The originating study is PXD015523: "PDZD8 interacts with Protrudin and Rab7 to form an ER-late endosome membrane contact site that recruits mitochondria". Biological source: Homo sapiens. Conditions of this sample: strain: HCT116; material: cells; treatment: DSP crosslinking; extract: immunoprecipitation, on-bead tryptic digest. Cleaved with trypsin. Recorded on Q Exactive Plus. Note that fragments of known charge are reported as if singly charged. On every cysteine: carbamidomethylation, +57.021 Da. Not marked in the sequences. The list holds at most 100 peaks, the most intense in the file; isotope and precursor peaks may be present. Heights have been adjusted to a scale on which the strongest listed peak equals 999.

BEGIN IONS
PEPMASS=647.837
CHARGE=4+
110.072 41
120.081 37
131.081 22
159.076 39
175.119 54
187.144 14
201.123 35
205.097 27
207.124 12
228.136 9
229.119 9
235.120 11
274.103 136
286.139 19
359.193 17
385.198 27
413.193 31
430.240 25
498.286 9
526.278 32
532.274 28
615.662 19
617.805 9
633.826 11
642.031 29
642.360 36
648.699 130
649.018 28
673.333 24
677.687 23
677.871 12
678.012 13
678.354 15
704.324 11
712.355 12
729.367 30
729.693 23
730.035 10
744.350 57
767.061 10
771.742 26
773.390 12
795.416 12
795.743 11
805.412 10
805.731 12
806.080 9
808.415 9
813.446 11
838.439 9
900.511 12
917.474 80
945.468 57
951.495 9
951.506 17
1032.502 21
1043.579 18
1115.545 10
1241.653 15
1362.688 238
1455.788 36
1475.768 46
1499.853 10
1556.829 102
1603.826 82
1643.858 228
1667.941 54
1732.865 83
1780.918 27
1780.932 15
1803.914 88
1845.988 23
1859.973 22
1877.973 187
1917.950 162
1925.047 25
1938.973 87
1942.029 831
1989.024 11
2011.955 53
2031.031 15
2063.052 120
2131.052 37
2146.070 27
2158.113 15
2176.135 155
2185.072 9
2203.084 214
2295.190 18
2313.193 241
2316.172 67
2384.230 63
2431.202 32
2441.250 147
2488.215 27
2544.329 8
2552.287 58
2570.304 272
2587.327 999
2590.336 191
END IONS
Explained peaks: y1 +R = 175.119, y4 +ELD = 532.274, y6 +PD = 744.350, y10 = 1241.653, y11(2+) +I = 677.871, y12 +T = 1455.788, y13 +T = 1556.829, y14 +S = 1643.858, y15 +H = 1780.918, y16 +P = 1877.973, y18 +GQ = 2063.052, y19 +L = 2176.135, y20 +H = 2313.193, y20(3+) = 771.742, y21 +A = 2384.230, y21(3+) = 795.416, y22 +G = 2441.250, b2 +FG = 205.097, b4 +AH = 413.193, b5 +L = 526.278, b8 +GQP = 808.415, b9 +H = 945.468, b10 +S = 1032.502, b12(2+) +TT = 617.805, b17(3+) = 615.662, b18 +P = 1942.029, b20(3+) +DE = 729.367, b21(3+) +L = 767.061, b22(3+) +D = 805.412, y16-H2O = 1859.973, y19-H2O = 2158.113, y20-H2O = 2295.190, b11-H2O = 1115.545, a4 = 385.198, a9 = 917.474, internal-LD-CO = 201.123, internal-PH-CO = 207.124, internal-LD = 229.119, internal-PH = 235.120, imm H = 110.072, imm F = 120.081
Assignment: FGAHLGQPHSTTIIIRDPDELDR (0.99)
Modified residues: none; Elemental formula: C113H178N34O36; Monoisotopic mass: 2587.3143 Da; Explained intensity: 44%; Bond coverage: 18 of 22; From protein: Integrin beta-4 (ITGB4, P16144); Residues: 1088-1110; Organism: Homo sapiens; Measured neutral mass: 2587.319 Da; Order not shown by the fragments: G6-Q7, I14-D17